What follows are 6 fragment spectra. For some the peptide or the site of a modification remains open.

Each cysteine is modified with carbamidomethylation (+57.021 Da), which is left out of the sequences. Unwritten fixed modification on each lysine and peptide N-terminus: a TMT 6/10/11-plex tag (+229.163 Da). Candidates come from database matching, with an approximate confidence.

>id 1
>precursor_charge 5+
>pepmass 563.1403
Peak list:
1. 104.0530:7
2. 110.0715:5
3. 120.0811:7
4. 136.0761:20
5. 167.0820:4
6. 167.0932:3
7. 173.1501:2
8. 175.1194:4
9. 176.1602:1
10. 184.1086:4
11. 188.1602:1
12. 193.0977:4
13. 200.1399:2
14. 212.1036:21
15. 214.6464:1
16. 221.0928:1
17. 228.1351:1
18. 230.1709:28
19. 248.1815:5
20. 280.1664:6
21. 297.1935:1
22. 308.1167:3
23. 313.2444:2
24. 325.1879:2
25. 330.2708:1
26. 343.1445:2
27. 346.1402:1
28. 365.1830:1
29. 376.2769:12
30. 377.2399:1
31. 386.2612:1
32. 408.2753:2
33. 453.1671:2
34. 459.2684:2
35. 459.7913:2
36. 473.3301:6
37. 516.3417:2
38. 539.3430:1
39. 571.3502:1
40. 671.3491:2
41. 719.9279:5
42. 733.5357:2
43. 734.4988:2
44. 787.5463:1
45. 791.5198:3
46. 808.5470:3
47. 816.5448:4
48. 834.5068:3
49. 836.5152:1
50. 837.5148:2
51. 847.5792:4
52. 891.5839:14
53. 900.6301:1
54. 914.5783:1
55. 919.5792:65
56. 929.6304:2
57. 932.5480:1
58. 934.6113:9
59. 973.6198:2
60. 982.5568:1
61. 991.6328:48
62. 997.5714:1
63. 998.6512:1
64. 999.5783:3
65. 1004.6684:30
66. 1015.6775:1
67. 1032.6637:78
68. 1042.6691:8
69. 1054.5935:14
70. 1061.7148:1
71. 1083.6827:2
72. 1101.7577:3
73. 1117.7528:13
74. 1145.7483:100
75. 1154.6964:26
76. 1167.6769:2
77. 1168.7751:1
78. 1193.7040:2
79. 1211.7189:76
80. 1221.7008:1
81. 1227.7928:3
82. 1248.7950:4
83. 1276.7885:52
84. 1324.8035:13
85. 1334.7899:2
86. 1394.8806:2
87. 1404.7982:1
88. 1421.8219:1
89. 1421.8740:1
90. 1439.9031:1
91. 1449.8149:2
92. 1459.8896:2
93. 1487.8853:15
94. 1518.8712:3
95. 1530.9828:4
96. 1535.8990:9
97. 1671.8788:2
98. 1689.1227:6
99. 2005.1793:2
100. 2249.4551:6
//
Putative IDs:
1. FKGQILMPNIGYGSNKK, probability 99%
Modified residues: only the fixed ones
Matched intensity: 81%
Cleavages seen: 16 of 16
Taxon: Homo sapiens
Observed mass: 2810.665 Da
Order not shown by the fragments: none
Marked peaks: 104.0530 -> imm. M, 120.0811 -> imm. F, 136.0761 -> imm. Y, 184.1086 -> int(PN-CO), 193.0977 -> int(GY-CO), 200.1399 -> int(NI-CO), 212.1036 -> int(PN), 221.0928 -> int(GY), 228.1351 -> int(NI), 230.1709 -> intact tag, 325.1879 -> int(PNI), 343.1445 -> int(MPN), 376.2769 -> y1, 377.2399 -> b1, 719.9279 -> y9²⁺, 733.5357 -> y2, 734.4988 -> b2, 791.5198 -> b3, 847.5792 -> y3, 891.5839 -> a4, 919.5792 -> b4, 934.6113 -> y4, 973.6198 -> y5-H2O, 991.6328 -> y5, 1004.6684 -> a5, 1032.6637 -> b5, 1117.7528 -> a6, 1145.7483 -> b6, 1154.6964 -> y6, 1193.7040 -> y7-H2O, 1211.7189 -> y7, 1248.7950 -> a7, 1276.7885 -> b7, 1324.8035 -> y8, 1421.8219 -> y9-NH3, 1459.8896 -> a9, 1487.8853 -> b9, 1518.8712 -> y10-NH3, 1535.8990 -> y10

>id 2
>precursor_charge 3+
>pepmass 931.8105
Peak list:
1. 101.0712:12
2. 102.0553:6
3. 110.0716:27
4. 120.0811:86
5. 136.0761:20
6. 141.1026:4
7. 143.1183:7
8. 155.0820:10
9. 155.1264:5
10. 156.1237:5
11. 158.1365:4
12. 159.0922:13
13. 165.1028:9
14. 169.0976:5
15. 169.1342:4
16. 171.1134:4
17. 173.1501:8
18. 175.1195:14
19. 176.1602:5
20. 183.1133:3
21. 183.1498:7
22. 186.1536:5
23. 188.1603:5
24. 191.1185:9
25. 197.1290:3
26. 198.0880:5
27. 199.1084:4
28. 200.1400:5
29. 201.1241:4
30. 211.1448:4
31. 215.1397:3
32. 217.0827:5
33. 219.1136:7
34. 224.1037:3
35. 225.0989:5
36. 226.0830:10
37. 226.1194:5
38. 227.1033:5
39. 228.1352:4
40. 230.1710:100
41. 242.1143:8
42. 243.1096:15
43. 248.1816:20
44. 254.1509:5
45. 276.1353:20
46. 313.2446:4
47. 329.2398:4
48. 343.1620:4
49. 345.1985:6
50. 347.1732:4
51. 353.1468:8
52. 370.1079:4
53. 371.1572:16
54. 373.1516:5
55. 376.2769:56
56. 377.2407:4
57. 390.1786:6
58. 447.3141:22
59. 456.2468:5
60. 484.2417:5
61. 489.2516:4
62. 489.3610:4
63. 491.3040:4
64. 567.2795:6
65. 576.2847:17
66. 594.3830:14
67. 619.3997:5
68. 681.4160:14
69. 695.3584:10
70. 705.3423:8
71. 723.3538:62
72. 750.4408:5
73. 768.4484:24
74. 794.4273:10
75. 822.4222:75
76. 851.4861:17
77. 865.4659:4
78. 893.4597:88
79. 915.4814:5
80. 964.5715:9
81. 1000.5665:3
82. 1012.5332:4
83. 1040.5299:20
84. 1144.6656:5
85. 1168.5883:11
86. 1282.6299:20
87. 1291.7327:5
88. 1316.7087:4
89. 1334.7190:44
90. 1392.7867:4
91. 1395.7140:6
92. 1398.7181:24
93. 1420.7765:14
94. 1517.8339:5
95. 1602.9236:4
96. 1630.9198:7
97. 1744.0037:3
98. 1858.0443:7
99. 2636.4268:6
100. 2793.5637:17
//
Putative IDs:
1. DSGSFVAFQNIPGSELM(ox)SSFAK, probability 99%
Modified residues: oxidation on M17
Matched intensity: 73%
Cleavages seen: 16 of 21
Taxon: Homo sapiens
Observed mass: 2792.410 Da
Order not shown by the fragments: S2-G3, P12-L16
Marked peaks: 101.0712 -> imm. Q, 102.0553 -> imm. E, 120.0811 -> imm. F, 143.1183 -> int(VA-CO), 155.0820 -> int(PG), 171.1134 -> int(VA), 183.1498 -> int(IP-CO), 191.1185 -> int(AF-CO), 200.1400 -> int(NI-CO), 211.1448 -> int(IP), 217.0827 -> int(SE), 219.1136 -> int(AF), 224.1037 -> int(PGS-H2O), 228.1352 -> int(NI), 230.1710 -> intact tag, 242.1143 -> int(PGS), 243.1096 -> int(QN), 276.1353 -> int(FQ), 345.1985 -> b1, 347.1732 -> int(AFQ), 371.1572 -> int(PGSE), 376.2769 -> y1, 390.1786 -> int(FQN), 447.3141 -> y2, 484.2417 -> int(PGSEL), 489.2516 -> b3, 576.2847 -> b4, 594.3830 -> y3, 681.4160 -> y4, 695.3584 -> a5, 705.3423 -> b5-H2O, 723.3538 -> b5, 750.4408 -> y5-H2O, 768.4484 -> y5, 794.4273 -> a6, 822.4222 -> b6, 851.4861 -> y6-CH4SO, 865.4659 -> a7, 893.4597 -> b7, 915.4814 -> y6, 964.5715 -> y7-CH4SO, 1012.5332 -> a8, 1040.5299 -> b8, 1168.5883 -> b9, 1282.6299 -> b10, 1334.7190 -> y11-CH4SO, 1395.7140 -> b11, 1398.7181 -> y11

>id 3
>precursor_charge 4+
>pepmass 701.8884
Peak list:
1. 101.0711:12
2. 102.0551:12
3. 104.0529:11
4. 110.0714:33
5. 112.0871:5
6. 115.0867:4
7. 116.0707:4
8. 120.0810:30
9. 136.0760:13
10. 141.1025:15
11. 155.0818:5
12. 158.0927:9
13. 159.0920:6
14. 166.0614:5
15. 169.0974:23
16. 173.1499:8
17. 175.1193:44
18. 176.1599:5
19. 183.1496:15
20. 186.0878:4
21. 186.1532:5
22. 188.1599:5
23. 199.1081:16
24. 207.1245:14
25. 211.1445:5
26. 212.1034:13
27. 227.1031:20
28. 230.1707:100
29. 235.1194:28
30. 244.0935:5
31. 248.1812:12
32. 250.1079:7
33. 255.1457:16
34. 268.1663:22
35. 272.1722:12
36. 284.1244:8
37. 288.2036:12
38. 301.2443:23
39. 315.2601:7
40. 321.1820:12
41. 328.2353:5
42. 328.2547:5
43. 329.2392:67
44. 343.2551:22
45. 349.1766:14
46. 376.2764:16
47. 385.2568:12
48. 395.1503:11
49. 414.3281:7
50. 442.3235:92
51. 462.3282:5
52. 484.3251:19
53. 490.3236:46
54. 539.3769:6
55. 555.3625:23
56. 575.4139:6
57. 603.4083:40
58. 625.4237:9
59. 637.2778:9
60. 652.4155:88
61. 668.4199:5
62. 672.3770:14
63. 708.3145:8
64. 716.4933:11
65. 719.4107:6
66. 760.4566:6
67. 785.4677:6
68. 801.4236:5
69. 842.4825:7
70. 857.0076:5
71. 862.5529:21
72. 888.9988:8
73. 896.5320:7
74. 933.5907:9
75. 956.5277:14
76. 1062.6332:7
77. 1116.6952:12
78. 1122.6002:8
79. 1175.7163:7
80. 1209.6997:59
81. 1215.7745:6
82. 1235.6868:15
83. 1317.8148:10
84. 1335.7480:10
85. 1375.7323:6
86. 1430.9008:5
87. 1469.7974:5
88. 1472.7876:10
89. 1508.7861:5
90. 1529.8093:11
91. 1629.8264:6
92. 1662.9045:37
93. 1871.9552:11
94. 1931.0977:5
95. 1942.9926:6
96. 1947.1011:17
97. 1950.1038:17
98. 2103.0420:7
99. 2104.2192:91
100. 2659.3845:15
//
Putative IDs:
1. VLPNPEGEGLPHCLEAPLPAVLPR, probability 99%
Modified residues: only the fixed ones
Matched intensity: 45%
Cleavages seen: 16 of 23
Taxon: Homo sapiens
Observed mass: 2803.524 Da
Order not shown by the fragments: N4-G9, P11-H12, P17-L18
Marked peaks: 102.0551 -> imm. E, 110.0714 -> imm. H, 112.0871 -> imm. R-NH3, 158.0927 -> y1-NH3, 175.1193 -> y1, 230.1707 -> intact tag, 244.0935 -> int(GEG), 255.1457 -> y2-NH3, 268.1663 -> int(GLP), 272.1722 -> y2, 284.1244 -> int(PEG), 301.2443 -> a1, 329.2392 -> b1, 385.2568 -> y3, 395.1503 -> int(PHC), 414.3281 -> a2, 442.3235 -> b2, 484.3251 -> y4, 539.3769 -> b3, 555.3625 -> y5, 637.2778 -> int(PHCLE), 652.4155 -> y6, 708.3145 -> int(PHCLEA), 862.5529 -> y8, 933.5907 -> y9, 1062.6332 -> y10, 1122.6002 -> b9, 1175.7163 -> y11, 1235.6868 -> b10, 1335.7480 -> y12, 1469.7974 -> b12, 1629.8264 -> b13, 1871.9552 -> b15, 1942.9926 -> b16

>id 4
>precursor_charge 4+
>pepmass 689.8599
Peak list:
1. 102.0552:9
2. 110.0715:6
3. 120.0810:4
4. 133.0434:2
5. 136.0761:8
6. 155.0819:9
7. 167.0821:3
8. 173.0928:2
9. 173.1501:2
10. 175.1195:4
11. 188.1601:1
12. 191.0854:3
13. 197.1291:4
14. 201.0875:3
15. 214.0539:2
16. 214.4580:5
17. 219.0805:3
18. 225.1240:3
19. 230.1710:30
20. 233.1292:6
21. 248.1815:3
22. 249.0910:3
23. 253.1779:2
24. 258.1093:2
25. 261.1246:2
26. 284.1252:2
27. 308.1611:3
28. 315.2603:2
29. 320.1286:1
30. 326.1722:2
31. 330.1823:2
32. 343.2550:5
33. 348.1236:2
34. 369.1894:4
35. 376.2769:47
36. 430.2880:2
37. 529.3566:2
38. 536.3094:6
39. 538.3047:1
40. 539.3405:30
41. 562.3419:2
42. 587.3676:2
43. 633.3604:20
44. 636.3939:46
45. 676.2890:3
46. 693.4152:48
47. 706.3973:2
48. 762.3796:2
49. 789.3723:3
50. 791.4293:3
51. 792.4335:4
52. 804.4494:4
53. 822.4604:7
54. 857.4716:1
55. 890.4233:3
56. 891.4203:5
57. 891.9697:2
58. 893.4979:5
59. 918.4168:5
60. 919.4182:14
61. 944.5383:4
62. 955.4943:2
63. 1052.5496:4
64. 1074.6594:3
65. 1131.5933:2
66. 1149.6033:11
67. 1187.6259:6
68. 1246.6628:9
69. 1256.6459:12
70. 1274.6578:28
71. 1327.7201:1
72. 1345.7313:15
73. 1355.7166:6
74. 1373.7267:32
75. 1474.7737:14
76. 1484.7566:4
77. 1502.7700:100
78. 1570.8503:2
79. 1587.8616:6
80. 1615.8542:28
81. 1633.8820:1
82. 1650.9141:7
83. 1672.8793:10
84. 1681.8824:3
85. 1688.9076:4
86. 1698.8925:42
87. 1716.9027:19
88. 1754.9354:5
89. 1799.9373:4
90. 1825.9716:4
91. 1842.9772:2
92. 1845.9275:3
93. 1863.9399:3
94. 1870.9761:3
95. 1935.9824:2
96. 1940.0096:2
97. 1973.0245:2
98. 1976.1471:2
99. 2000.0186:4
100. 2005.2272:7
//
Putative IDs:
1. LSVSGRDENSVELTM(ox)AEGPYK, probability 99%
Modified residues: oxidation on M15
Matched intensity: 76%
Cleavages seen: 16 of 20
Taxon: Homo sapiens
Observed mass: 2755.410 Da
Order not shown by the fragments: S4-D7, E8-N9
Marked peaks: 102.0552 -> imm. E, 136.0761 -> imm. Y, 155.0819 -> int(GP), 173.0928 -> int(AE-CO), 191.0854 -> int(M(ox)A-CO), 201.0875 -> int(AE), 219.0805 -> int(M(ox)A), 230.1710 -> intact tag, 233.1292 -> int(PY-CO), 249.0910 -> int(TM(ox)), 258.1093 -> int(AEG), 261.1246 -> int(PY), 284.1252 -> int(EGP), 315.2603 -> a1, 320.1286 -> int(TM(ox)A), 343.2550 -> b1, 348.1236 -> int(M(ox)AE), 376.2769 -> y1, 430.2880 -> b2, 529.3566 -> b3, 539.3405 -> y2, 636.3939 -> y3, 693.4152 -> y4, 804.4494 -> y5-H2O, 822.4604 -> y5, 893.4979 -> y6, 944.5383 -> b7, 1187.6259 -> b9, 1246.6628 -> a10, 1256.6459 -> b10-H2O, 1274.6578 -> b10, 1345.7313 -> a11, 1355.7166 -> b11-H2O, 1373.7267 -> b11, 1474.7737 -> a12, 1484.7566 -> b12-H2O, 1502.7700 -> b12, 1587.8616 -> a13, 1615.8542 -> b13, 1688.9076 -> a14, 1698.8925 -> b14-H2O, 1716.9027 -> b14, 1799.9373 -> b15-CH4SO, 1845.9275 -> b15-H2O, 1863.9399 -> b15, 1870.9761 -> b16-CH4SO, 2000.0186 -> b17-CH4SO

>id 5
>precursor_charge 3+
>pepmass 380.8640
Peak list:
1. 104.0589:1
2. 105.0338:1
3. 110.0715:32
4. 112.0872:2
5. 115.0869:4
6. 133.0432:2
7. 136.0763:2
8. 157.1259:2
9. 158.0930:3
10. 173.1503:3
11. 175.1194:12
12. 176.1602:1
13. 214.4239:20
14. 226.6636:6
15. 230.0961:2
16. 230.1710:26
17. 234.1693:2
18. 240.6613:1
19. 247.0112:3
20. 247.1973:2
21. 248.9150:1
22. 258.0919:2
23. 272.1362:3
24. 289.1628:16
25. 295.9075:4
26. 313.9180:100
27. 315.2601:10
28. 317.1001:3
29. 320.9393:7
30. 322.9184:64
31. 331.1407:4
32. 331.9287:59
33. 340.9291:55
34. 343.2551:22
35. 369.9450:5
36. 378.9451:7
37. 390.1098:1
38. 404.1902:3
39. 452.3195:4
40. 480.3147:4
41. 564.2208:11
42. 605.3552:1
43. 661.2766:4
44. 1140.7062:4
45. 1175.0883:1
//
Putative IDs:
1. LHPCDNR, probability 99%
Modified residues: only the fixed ones
Matched intensity: 31%
Cleavages seen: 6 of 6
Taxon: Homo sapiens
Observed mass: 1139.570 Da
Order not shown by the fragments: none
Marked peaks: 110.0715 -> imm. H, 112.0872 -> imm. R-NH3, 133.0432 -> imm. C(cam), 158.0930 -> y1-NH3, 175.1194 -> y1, 230.1710 -> intact tag, 240.6613 -> b2²⁺, 272.1362 -> y2-NH3, 289.1628 -> y2, 315.2601 -> a1, 331.1407 -> y5²⁺, 343.2551 -> b1, 390.1098 -> int(CDN), 404.1902 -> y3, 452.3195 -> a2, 480.3147 -> b2, 564.2208 -> y4, 661.2766 -> y5

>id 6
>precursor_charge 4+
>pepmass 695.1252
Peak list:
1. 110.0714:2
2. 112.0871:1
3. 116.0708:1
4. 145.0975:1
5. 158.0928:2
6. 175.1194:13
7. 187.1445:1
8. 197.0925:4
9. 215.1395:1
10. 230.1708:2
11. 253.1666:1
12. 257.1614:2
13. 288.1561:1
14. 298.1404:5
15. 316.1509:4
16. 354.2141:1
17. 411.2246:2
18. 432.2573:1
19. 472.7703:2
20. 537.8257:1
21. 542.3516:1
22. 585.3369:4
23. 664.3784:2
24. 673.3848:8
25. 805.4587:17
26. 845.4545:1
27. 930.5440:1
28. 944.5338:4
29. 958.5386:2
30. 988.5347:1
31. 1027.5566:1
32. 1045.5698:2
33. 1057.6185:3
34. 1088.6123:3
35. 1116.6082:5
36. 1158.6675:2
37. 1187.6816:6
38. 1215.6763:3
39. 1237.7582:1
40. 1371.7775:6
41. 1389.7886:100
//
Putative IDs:
1. LAQMISDHNDADFEEKVK, probability 60%
2. none of these, probability 40%
Observed mass: 2776.472 Da
Marked peaks: 110.0714 -> imm. H, 230.1708 -> intact tag, 542.3516 -> b3, 673.3848 -> b4, 988.5347 -> b7, 1237.7582 -> y6

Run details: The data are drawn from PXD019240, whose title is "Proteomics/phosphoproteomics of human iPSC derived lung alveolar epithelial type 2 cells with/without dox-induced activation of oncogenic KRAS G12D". Source species: Homo sapiens. Tryptic digestion, TMT 10-plex labelling of eight samples, pooling, basic reversed-phase HPLC into 12 fractions; each fraction analysed directly for proteome and after phosphopeptide enrichment; HCD on Q Exactive HF-X; MaxQuant/Andromeda peak lists. Protein digestion was performed with trypsin. MS used: Q Exactive HF-X. The peak lists were processed by MaxQuant, which moves fragments of known charge to their 1+ m/z.